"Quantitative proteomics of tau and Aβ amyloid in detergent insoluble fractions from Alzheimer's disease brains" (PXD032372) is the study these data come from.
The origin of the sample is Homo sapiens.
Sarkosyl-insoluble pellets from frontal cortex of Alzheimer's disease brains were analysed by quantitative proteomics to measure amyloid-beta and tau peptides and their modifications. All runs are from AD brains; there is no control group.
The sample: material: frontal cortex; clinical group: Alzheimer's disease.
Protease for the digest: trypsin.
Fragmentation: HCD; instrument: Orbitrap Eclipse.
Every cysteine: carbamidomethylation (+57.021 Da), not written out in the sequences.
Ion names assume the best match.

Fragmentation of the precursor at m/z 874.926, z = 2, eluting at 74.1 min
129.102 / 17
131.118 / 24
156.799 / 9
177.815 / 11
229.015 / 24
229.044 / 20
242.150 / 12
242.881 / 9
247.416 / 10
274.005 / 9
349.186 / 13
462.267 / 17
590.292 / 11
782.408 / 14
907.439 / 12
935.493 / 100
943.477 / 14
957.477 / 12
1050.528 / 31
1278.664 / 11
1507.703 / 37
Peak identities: 242.150 is b2; 349.186 is y3; 462.267 is y4; 935.493 is y8; 1050.528 is y9; 1507.703 is y14
Proposed peptide: LQGGDDLDPNYVLSSR
Est. probability: 90%
Modified residues: none
Bonds covered: 5 of 15
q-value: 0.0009
Neutral mass: 1747.837 Da